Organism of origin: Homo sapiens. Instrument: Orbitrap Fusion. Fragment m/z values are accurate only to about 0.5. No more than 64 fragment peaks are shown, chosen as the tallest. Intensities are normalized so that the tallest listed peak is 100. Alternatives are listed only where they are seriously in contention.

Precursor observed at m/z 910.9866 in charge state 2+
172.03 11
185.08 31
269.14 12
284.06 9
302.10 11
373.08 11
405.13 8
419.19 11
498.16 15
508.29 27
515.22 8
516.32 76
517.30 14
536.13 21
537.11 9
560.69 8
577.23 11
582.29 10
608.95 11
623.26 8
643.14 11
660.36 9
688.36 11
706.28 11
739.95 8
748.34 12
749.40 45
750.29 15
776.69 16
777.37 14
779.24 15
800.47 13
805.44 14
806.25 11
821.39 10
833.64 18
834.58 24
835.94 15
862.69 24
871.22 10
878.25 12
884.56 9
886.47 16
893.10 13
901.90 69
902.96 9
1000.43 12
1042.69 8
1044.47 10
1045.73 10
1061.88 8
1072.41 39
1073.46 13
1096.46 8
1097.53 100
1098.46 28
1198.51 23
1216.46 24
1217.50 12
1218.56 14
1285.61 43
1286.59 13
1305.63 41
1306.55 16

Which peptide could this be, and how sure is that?
#1 PGGGPGLSTPGGHPK(+8)PPHR(+10) - 99%

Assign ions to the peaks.
185.08 y1, 269.14 b4, 405.13 b6-H2O, 419.19 y3, 498.16 y4-H2O, 508.29 a7, 516.32 y4, 517.30 y4 iso1, 536.13 b7, 537.11 b7 iso1, 623.26 b8, 706.28 b9-H2O, 749.40 y6, 750.29 y6 iso1, 805.44 y16 2+, 821.39 b10, 862.69 y18 2+, 878.25 b11, 886.47 y7, 901.90 parent-H2O 2+, 1000.43 y9, 1044.47 a13, 1072.41 b13, 1073.46 b13 iso1, 1097.53 y10, 1098.46 y10 iso1, 1198.51 y11, 1285.61 y12, 1286.59 y12 iso1, 1305.63 b15, 1306.55 b15 iso1

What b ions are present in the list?
b4, b7, b8, b10, b11, b13 and b15.

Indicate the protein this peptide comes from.
Splicing factor, proline- and glutamine-rich (SFPQ, P23246), residues 218 to 236.

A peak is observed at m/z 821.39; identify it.
The m/z 821.39 peak is b10, meaning the first 10 residues (PGGGPGLSTP), charge 1+.

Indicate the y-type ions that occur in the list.
y1, y3, y4, y6, y7, y9, y10, y11, y12, y16 and y18.